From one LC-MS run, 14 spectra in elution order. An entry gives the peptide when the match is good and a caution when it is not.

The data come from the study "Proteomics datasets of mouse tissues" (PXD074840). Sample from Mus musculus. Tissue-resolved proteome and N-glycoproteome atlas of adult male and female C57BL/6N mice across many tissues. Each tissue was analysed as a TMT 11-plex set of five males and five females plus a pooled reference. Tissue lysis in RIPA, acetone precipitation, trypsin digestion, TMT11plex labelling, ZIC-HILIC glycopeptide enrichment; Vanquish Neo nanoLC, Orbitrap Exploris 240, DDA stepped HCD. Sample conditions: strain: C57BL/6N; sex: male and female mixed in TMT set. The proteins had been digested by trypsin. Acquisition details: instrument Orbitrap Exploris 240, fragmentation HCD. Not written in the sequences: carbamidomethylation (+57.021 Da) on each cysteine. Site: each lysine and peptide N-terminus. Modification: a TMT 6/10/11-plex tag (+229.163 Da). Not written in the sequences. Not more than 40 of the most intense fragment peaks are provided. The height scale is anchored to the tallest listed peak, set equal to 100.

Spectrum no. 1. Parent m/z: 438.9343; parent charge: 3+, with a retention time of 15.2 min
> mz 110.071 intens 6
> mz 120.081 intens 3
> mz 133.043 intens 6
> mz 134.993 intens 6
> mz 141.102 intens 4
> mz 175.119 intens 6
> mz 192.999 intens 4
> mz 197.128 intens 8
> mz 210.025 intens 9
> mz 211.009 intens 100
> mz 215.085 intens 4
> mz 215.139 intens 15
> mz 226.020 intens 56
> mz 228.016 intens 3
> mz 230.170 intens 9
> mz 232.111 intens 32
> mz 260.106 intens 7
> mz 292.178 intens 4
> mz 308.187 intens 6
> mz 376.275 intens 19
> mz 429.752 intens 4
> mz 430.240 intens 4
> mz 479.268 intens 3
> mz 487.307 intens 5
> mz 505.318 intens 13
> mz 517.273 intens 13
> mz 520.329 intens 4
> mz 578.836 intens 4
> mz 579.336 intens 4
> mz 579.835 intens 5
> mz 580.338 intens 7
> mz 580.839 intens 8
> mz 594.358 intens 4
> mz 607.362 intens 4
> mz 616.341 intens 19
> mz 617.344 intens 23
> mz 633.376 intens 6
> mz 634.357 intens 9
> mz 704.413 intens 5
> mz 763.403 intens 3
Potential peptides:
* RPQPSGSK, 90%
Calculated mass: 1313.7821 Da | Matched intensity: 10% | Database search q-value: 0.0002 | Protein: Lon protease homolog, mitochondrial (Lonp1, Q8CGK3)
Fragment ions: 230.170 -> cleaved tag, 376.275 -> y1, 520.329 -> y3, 594.358 -> b3-NH3, 607.362 -> y4, 704.413 -> y5

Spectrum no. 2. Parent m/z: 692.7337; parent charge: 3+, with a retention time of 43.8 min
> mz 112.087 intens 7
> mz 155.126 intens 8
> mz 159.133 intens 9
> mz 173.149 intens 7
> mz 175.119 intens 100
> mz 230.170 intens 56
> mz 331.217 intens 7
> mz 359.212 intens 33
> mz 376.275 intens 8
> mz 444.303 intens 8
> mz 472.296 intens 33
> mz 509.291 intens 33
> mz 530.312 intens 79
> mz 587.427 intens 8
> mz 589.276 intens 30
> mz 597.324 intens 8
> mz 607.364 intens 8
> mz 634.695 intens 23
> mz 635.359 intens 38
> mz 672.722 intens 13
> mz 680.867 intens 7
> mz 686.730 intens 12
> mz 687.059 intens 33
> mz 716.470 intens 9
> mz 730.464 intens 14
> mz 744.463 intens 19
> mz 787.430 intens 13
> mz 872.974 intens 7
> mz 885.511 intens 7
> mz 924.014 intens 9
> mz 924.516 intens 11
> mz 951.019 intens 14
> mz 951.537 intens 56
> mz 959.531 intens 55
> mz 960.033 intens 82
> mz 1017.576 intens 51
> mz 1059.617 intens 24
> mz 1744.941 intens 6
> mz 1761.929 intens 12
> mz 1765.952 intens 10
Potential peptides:
* KEWDLKPMADR, 99%
Calculated mass: 2075.1806 Da | Matched intensity: 54% | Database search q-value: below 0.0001 | Protein: Delta-1-pyrroline-5-carboxylate dehydrogenase, mitochondrial (Aldh4a1, Q8CHT0)
Fragment ions: 112.087 -> imm(R-NH3), 175.119 -> y1, 230.170 -> cleaved tag, 509.291 -> b4^2, 530.312 -> y7^2, 587.427 -> b1, 589.276 -> y5, 680.867 -> y9^2, 686.730 -> precursor-H2O^3, 687.059 -> precursor-NH3^3, 716.470 -> b2, 744.463 -> b6^2, 951.537 -> b10^2, 1017.576 -> b4, 1059.617 -> y7

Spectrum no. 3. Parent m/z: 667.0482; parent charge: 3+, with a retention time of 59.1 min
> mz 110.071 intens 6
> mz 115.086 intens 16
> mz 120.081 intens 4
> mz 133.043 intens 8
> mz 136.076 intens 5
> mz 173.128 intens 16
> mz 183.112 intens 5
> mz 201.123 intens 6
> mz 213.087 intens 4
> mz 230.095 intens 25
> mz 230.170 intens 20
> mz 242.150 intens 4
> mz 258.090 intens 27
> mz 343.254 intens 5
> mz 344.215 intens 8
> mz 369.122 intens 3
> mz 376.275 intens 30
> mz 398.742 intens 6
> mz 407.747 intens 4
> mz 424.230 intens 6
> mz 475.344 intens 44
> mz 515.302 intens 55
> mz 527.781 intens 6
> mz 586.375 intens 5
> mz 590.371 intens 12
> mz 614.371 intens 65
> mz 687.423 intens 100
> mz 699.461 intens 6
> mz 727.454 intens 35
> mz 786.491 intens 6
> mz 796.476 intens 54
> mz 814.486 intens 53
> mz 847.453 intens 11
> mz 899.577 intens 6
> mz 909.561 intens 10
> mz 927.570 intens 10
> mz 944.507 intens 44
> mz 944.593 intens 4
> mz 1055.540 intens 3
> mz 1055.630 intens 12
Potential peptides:
* LGDVISIQPCPDVK, 99%
Calculated mass: 1998.1225 Da | Matched intensity: 94% | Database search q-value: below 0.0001 | Protein: Transitional endoplasmic reticulum ATPase (Vcp, Q01853)
Fragment ions: 133.043 -> imm(C(cam)), 173.128 -> internal IS-CO, 183.112 -> internal IS-H2O, 201.123 -> internal IS, 213.087 -> internal PD, 230.095 -> internal PC-CO, 230.170 -> cleaved tag, 242.150 -> internal IQ, 258.090 -> internal PC, 343.254 -> b1, 344.215 -> y4^2, 376.275 -> y1, 424.230 -> y5^2, 475.344 -> y2, 515.302 -> b3, 527.781 -> y7-H2O^2, 586.375 -> a4, 590.371 -> y3, 614.371 -> b4, 687.423 -> y4, 699.461 -> a5, 727.454 -> b5, 786.491 -> a6, 796.476 -> b6-H2O, 814.486 -> b6, 847.453 -> y5, 899.577 -> a7, 909.561 -> b7-H2O, 927.570 -> b7, 944.507 -> y6, 1055.540 -> y7-NH3, 1055.630 -> b8

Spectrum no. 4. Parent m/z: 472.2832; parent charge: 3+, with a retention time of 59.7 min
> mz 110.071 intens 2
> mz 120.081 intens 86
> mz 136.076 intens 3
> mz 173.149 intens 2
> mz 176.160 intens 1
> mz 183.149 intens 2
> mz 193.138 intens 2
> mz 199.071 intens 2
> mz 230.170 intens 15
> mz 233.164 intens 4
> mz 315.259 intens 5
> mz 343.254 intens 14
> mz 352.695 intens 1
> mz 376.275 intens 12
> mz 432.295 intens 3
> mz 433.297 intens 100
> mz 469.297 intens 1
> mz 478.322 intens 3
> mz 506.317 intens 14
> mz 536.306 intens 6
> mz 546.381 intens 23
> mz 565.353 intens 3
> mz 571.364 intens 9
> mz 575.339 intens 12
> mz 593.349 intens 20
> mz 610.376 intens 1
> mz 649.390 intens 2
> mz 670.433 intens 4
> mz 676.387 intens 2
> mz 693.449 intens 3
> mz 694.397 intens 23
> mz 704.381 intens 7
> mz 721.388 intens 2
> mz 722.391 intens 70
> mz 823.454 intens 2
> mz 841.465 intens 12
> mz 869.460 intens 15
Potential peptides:
* LYSEFLGK, 99%
Calculated mass: 1413.8273 Da | Matched intensity: 90% | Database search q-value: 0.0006
Fragment ions: 120.081 -> imm(F), 136.076 -> imm(Y), 230.170 -> cleaved tag, 315.259 -> a1, 343.254 -> b1, 376.275 -> y1, 433.297 -> y2, 478.322 -> a2, 506.317 -> b2, 546.381 -> y3, 565.353 -> a3, 575.339 -> b3-H2O, 593.349 -> b3, 693.449 -> y4, 694.397 -> a4, 704.381 -> b4-H2O, 722.391 -> b4, 841.465 -> a5, 869.460 -> b5

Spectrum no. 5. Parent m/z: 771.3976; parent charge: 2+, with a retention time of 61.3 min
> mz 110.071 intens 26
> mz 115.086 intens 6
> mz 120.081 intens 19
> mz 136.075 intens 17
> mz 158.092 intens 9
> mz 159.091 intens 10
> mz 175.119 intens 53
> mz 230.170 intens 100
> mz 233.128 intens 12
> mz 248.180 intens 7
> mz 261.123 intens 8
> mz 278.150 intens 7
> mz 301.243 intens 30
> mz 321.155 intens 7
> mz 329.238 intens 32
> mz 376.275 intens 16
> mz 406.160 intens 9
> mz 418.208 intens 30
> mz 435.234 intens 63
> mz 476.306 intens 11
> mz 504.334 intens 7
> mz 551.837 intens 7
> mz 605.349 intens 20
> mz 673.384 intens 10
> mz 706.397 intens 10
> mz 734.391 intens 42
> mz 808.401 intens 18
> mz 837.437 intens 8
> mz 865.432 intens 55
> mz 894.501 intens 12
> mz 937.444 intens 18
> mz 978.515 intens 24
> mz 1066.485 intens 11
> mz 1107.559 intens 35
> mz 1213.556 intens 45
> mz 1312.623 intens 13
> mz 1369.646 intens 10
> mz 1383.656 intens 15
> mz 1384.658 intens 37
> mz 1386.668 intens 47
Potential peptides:
* VFEEMIEPYR, 99%
Calculated mass: 1540.7799 Da | Matched intensity: 75% | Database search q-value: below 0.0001 | Protein: Solute carrier family 12 member 1 (Slc12a1, P55014)
Fragment ions: 120.081 -> imm(F), 136.075 -> imm(Y), 158.092 -> y1-NH3, 175.119 -> y1, 230.170 -> cleaved tag, 233.128 -> internal PY-CO, 261.123 -> internal PY, 301.243 -> a1, 321.155 -> y2-NH3, 329.238 -> b1, 406.160 -> internal FEE, 418.208 -> y3-NH3, 435.234 -> y3, 476.306 -> b2, 605.349 -> b3, 706.397 -> a4, 734.391 -> b4, 808.401 -> y6, 837.437 -> a5, 865.432 -> b5, 937.444 -> y7, 978.515 -> b6, 1066.485 -> y8, 1107.559 -> b7, 1213.556 -> y9

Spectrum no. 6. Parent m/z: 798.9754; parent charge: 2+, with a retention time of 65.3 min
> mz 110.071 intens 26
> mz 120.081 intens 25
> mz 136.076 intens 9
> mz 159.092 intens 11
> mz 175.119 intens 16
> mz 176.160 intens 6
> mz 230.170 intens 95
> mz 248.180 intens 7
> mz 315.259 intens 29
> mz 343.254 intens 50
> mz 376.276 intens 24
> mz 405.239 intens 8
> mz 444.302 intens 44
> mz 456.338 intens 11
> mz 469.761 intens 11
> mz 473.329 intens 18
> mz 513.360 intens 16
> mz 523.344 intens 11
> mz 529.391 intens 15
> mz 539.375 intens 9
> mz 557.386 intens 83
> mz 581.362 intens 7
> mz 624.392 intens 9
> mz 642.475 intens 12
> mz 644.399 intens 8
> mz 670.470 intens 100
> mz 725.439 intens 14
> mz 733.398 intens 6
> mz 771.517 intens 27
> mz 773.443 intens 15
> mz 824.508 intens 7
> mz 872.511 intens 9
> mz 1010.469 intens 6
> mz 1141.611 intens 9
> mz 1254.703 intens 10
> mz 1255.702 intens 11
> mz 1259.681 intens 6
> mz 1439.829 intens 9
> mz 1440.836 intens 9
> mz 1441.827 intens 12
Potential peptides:
* ILGMEVTTFK, 99%
Calculated mass: 1595.9362 Da | Matched intensity: 43% | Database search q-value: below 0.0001 | Protein: Glyoxalase domain-containing protein 5 (Glod5, Q9D8I3)
Fragment ions: 120.081 -> imm(F), 230.170 -> cleaved tag, 315.259 -> a1, 343.254 -> b1, 376.276 -> y1, 456.338 -> b2, 513.360 -> b3, 523.344 -> y2, 624.392 -> y3, 644.399 -> b4, 725.439 -> y4, 773.443 -> b5, 824.508 -> y5, 872.511 -> b6, 1141.611 -> y8, 1254.703 -> y9, 1255.702 -> y9+i

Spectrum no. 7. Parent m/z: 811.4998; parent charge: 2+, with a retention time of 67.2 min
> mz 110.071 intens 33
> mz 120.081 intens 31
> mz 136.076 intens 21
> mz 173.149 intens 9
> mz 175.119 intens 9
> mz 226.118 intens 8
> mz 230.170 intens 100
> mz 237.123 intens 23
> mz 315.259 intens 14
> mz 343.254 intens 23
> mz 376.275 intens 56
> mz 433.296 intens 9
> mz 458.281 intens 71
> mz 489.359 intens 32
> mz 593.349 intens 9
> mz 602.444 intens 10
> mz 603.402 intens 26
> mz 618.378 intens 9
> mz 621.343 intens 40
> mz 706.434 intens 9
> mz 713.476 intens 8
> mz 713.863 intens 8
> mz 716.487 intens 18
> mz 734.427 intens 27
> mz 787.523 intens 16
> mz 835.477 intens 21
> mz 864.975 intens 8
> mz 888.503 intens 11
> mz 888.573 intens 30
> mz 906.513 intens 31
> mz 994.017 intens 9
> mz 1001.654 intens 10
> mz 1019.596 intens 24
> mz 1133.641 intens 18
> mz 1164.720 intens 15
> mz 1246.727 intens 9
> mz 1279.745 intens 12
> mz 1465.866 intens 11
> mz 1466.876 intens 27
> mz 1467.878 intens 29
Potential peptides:
* LDYITALNIK, 99%
Calculated mass: 1620.9856 Da | Matched intensity: 73% | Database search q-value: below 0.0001 | Protein: Amino acid transporter heavy chain SLC3A1 (Slc3a1, Q91WV7)
Fragment ions: 136.076 -> imm(Y), 230.170 -> cleaved tag, 315.259 -> a1, 343.254 -> b1, 376.275 -> y1, 458.281 -> b2, 489.359 -> y2, 593.349 -> a3, 603.402 -> y3, 621.343 -> b3, 706.434 -> a4, 716.487 -> y4, 734.427 -> b4, 787.523 -> y5, 835.477 -> b5, 888.503 -> b6-H2O, 888.573 -> y6, 906.513 -> b6, 1001.654 -> y7, 1019.596 -> b7, 1133.641 -> b8, 1164.720 -> y8, 1246.727 -> b9, 1279.745 -> y9

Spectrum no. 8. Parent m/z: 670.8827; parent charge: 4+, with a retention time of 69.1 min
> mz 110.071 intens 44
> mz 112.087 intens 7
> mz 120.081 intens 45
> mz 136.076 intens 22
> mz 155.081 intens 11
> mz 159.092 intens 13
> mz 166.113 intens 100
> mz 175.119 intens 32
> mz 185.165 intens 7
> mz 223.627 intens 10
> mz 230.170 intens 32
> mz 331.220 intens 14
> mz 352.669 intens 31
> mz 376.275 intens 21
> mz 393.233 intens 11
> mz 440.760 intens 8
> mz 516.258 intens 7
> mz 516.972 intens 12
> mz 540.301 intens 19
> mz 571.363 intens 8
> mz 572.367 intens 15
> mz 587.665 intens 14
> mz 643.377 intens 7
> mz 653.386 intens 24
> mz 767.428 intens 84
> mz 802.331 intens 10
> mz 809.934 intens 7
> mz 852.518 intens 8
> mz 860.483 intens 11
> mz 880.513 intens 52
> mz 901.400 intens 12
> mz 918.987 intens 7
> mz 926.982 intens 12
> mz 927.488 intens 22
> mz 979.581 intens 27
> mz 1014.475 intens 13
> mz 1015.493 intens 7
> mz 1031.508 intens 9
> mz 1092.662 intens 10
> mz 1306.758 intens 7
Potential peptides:
* ENLNKDLLTAVESYANAK, 60%
Fragment ions: 136.076 -> imm(Y), 230.170 -> cleaved tag, 331.220 -> a1, 376.275 -> y1, 643.377 -> b7^2

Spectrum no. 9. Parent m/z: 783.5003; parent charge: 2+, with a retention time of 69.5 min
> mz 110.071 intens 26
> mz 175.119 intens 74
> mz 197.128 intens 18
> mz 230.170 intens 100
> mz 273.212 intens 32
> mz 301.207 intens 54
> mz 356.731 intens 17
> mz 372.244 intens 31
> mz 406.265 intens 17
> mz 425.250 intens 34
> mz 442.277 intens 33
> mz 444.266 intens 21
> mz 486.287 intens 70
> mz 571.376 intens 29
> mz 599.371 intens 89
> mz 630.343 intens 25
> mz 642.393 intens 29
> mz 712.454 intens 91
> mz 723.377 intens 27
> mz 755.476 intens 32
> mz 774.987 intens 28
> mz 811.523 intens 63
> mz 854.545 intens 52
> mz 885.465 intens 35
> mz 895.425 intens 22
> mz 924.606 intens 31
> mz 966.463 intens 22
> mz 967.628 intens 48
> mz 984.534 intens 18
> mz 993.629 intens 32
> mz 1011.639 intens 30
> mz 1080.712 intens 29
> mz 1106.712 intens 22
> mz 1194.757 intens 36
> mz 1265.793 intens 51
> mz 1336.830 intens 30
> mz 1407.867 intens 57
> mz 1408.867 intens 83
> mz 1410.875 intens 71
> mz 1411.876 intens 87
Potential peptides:
* AANLIVLSLPVAR, 99%
Calculated mass: 1564.9868 Da | Matched intensity: 67% | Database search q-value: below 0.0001 | Protein: Solute carrier family 12 member 1 (Slc12a1, P55014)
Fragment ions: 175.119 -> y1, 197.128 -> internal PV, 230.170 -> cleaved tag, 273.212 -> a1, 301.207 -> b1, 372.244 -> b2, 425.250 -> y4-NH3, 442.277 -> y4, 486.287 -> b3, 571.376 -> a4, 599.371 -> b4, 642.393 -> y6, 712.454 -> b5, 755.476 -> y7, 774.987 -> precursor-NH3^2, 811.523 -> b6, 854.545 -> y8, 924.606 -> b7, 967.628 -> y9, 993.629 -> b8-H2O, 1011.639 -> b8, 1080.712 -> y10, 1106.712 -> b9-H2O, 1194.757 -> y11, 1265.793 -> y12

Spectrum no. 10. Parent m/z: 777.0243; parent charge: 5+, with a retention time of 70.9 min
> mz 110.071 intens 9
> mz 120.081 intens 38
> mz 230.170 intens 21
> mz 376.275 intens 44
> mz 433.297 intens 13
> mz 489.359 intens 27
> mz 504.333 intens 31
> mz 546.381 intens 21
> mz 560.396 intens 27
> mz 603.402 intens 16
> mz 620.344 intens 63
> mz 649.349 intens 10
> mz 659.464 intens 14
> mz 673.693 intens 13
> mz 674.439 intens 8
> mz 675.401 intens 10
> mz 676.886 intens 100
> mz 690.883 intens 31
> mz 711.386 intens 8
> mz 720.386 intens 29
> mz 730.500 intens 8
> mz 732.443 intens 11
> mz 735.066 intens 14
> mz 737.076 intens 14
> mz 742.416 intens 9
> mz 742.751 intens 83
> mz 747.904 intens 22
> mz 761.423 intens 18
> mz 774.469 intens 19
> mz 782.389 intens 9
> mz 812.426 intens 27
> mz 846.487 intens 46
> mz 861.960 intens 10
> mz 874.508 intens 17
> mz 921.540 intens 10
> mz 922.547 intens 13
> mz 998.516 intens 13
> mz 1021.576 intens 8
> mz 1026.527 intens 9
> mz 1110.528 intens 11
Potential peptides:
* FFEEVNDPAKNDALEKVEDDTLQGLK, 90%
Calculated mass: 3880.0917 Da | Matched intensity: 21% | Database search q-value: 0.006 | Protein: Very long-chain specific acyl-CoA dehydrogenase, mitochondrial (Acadvl, P50544)
Fragment ions: 120.081 -> imm(F), 230.170 -> cleaved tag, 376.275 -> y1, 489.359 -> y2, 546.381 -> y3, 674.439 -> y4, 782.389 -> b4, 998.516 -> b20^3, 1110.528 -> b7

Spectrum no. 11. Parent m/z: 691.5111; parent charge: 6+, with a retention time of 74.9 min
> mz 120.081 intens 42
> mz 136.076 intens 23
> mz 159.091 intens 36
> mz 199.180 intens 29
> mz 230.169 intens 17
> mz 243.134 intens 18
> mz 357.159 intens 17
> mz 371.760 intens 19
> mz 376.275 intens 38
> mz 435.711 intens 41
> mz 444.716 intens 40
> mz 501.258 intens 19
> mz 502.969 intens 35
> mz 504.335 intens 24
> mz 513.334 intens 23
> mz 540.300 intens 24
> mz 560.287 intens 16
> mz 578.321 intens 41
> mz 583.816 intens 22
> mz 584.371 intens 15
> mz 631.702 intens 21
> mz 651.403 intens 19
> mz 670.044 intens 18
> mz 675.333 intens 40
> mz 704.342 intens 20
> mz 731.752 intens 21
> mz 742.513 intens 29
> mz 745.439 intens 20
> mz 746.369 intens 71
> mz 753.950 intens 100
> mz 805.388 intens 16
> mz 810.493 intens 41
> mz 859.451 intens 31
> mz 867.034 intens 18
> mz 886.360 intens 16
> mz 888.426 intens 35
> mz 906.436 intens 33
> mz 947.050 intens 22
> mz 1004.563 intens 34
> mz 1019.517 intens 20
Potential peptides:
* GQMEAIPCVVGDEEVWTSDIQYQLSPFNHAHK, 90%
Calculated mass: 4143.0236 Da | Matched intensity: 34% | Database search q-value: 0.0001 | Protein: Delta-1-pyrroline-5-carboxylate dehydrogenase, mitochondrial (Aldh4a1, Q8CHT0)
Fragment ions: 120.081 -> imm(F), 136.076 -> imm(Y), 159.091 -> imm(W), 230.169 -> cleaved tag, 357.159 -> internal PCV, 376.275 -> y1, 513.334 -> y2, 540.300 -> y7^2, 583.816 -> y8^2, 584.371 -> y3, 675.333 -> b4, 746.369 -> b5, 859.451 -> b6
Another precursor seems to contribute: DGSASGTTLLEALDCILPPTRPTDKPLR (5+, m/z 691.38): 560.287 -> b4, 704.342 -> b6, 742.513 -> y4, 805.388 -> b7, 906.436 -> b8, 1019.517 -> b9

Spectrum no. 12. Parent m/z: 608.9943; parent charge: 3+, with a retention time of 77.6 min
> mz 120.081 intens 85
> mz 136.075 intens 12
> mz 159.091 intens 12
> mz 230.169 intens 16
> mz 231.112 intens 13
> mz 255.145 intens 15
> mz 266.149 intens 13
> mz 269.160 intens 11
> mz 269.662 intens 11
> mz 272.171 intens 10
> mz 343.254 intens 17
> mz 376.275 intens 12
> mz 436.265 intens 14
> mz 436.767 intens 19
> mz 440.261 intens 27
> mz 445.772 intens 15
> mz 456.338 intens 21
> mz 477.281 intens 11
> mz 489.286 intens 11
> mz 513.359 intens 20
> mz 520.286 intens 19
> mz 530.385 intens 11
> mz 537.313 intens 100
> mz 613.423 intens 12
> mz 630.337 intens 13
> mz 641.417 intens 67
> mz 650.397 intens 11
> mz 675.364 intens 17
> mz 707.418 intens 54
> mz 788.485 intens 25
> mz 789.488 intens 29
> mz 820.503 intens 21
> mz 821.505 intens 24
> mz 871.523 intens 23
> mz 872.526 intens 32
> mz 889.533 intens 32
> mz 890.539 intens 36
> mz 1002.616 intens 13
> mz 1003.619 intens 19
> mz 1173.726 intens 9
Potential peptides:
* STAWPYFLPMLNR, 90%
Calculated mass: 1823.9596 Da | Matched intensity: 18% | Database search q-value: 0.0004 | Protein: V-type proton ATPase subunit H (Atp6v1h, Q8BVE3)
Fragment ions: 120.081 -> imm(F), 136.075 -> imm(Y), 159.091 -> imm(W), 230.169 -> cleaved tag, 489.286 -> b3, 630.337 -> y5, 675.364 -> b4
Another precursor seems to contribute: LLGQFTLIGIPPAPR (3+, m/z 608.04): 272.171 -> y2, 440.261 -> y4, 456.338 -> b2, 513.359 -> b3, 537.313 -> y5, 641.417 -> b4, 650.397 -> y6, 707.418 -> y7, 788.485 -> b5, 820.503 -> y8, 889.533 -> b6, 1002.616 -> b7

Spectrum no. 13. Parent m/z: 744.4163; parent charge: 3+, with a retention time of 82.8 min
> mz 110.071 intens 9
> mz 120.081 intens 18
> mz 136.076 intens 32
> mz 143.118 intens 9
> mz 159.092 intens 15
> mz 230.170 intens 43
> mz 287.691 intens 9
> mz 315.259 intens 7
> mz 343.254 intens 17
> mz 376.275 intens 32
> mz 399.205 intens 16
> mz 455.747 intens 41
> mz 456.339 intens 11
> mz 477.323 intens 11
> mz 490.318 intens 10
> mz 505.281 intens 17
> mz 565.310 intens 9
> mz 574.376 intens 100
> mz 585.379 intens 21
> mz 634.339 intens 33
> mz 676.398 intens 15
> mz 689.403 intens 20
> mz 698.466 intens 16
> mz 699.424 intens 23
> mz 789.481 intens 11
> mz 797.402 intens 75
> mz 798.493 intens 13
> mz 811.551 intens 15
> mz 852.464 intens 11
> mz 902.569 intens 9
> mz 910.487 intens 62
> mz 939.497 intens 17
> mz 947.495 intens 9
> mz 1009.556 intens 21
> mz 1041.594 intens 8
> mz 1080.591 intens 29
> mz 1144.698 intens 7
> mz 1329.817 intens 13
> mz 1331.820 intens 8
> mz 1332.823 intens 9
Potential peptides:
* EFQYLVAVLSYDPTK, 99%
Calculated mass: 2230.2291 Da | Matched intensity: 60% | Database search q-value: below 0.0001 | Protein: Thiopurine S-methyltransferase (Tpmt, O55060)
Fragment ions: 120.081 -> imm(F), 136.076 -> imm(Y), 230.170 -> cleaved tag, 287.691 -> y3^2, 376.275 -> y1, 477.323 -> y2, 574.376 -> y3, 634.339 -> b3, 689.403 -> y4, 797.402 -> b4, 852.464 -> y5, 910.487 -> b5, 939.497 -> y6, 1009.556 -> b6, 1080.591 -> b7

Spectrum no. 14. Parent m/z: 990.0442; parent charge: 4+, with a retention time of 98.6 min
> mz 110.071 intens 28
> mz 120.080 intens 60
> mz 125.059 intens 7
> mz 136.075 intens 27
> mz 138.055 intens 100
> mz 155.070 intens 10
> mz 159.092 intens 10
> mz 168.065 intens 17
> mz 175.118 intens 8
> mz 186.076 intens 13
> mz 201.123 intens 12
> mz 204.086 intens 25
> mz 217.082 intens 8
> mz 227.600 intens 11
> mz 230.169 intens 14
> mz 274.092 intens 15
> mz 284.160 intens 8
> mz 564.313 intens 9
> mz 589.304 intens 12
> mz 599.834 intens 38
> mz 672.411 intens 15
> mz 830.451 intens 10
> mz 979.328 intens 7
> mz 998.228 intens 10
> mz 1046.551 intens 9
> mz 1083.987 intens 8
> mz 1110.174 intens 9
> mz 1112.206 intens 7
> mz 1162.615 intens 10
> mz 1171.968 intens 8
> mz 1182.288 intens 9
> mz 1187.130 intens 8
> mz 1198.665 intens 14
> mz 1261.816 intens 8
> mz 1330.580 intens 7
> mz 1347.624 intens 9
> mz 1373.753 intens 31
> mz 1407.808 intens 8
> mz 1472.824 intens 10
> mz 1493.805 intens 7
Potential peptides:
* SLLELGGNNAIIAFEDADLSLVVPSVLFAAVGTAGQR, 60%
Fragment ions: 120.080 -> imm(F), 175.118 -> y1, 230.169 -> cleaved tag, 284.160 -> internal VPS, 589.304 -> y6, 672.411 -> b4, 830.451 -> y9, 1198.665 -> b10, 1373.753 -> y14, 1407.808 -> b12-NH3, 1472.824 -> y15